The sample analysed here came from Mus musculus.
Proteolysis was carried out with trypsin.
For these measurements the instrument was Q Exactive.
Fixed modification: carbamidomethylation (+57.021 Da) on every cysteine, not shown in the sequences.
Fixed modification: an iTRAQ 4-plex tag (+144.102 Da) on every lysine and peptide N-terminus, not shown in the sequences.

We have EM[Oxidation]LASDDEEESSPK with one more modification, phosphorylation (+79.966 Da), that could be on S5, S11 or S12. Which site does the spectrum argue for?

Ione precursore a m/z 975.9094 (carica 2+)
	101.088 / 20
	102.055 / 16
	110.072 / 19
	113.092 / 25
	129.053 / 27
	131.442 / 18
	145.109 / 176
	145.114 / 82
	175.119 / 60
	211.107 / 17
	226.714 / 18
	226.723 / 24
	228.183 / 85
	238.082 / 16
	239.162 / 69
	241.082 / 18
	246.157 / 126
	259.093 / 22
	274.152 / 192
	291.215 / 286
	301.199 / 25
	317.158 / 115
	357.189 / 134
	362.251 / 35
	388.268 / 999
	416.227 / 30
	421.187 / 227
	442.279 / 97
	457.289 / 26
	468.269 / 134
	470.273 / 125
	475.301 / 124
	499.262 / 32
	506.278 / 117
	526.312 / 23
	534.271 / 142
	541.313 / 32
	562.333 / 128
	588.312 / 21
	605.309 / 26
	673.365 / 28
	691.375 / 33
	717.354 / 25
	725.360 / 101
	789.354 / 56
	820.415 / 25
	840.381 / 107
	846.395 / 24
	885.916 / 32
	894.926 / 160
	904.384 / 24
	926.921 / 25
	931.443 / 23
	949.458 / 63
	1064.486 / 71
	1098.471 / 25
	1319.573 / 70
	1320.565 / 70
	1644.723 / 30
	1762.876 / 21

The assignment to S5 agrees with y4 at 562.333, y7 at 949.458 and y8 at 1064.486, while the assignment to S11 does not. Supporting ion data: y3 at 475.301, y4 at 562.333 and y8 at 1064.486. Fit: S5, not S12. Localized to S5: EM[Oxidation]LAS[Phospho]DDEEESSPK.

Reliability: firm, 99%
Labelled peaks:
388.268: y2
291.215: y1
421.187: b2
274.152: b1
145.109: cleaved tag
534.271: b3
357.189: b2-64
562.333: y4
246.157: a1
470.273: b3-64
475.301: y3
506.278: a3
1064.486: y8
1320.565: y11-98 M+1
1319.573: y11-98
949.458: y7
789.354: b6-98
691.375: y5
541.313: b4-64
673.365: y5-18
605.309: b4
457.289: y3-18
926.921: p-98(2+)
820.415: y6
904.384: b7-98
931.443: y7-18
259.093: internal EE
241.082: internal EE-18
102.055: immonium E